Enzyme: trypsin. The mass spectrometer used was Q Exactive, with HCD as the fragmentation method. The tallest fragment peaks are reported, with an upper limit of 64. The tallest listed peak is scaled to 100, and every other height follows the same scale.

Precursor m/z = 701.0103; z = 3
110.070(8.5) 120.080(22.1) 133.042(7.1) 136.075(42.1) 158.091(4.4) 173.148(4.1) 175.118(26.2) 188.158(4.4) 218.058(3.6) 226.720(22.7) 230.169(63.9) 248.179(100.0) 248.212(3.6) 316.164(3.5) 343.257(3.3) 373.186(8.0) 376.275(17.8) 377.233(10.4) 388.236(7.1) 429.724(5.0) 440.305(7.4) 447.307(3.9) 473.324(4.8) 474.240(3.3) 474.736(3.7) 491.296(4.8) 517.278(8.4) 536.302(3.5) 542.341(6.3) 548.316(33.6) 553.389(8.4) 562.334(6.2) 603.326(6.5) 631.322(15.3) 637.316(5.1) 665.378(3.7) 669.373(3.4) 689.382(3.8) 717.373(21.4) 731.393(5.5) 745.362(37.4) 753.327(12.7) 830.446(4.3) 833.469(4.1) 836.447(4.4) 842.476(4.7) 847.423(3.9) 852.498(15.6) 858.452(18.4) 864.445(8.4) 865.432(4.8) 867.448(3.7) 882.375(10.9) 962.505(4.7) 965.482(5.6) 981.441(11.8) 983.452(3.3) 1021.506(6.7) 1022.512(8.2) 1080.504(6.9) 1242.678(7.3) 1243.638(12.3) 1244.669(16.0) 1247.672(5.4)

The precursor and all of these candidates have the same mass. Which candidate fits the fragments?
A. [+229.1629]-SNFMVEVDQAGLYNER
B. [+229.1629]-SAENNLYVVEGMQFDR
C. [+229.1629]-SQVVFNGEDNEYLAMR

Option: B; peptide: [+229.1629]-SAENNLYVVEGMQFDR. Series b and y, matched ions: 1 for A, 11 for B and 1 for C.

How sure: 0.99
Peak assignments: 175.12 = y1+; 753.33 = y6+; 882.38 = y7+; 981.44 = y8+; 1080.50 = y9+; 388.24 = b2+; 517.28 = b3+; 631.32 = b4+; 745.36 = b5+; 858.45 = b6+; 1021.51 = b7+; 158.09 = y1-NH3+; 603.33 = a4+; 717.37 = a5+; 830.45 = a6+; 120.08 = Imm-F; 136.08 = Imm-Y; 230.17 = whole tag; 1022.51 = b7+ iso1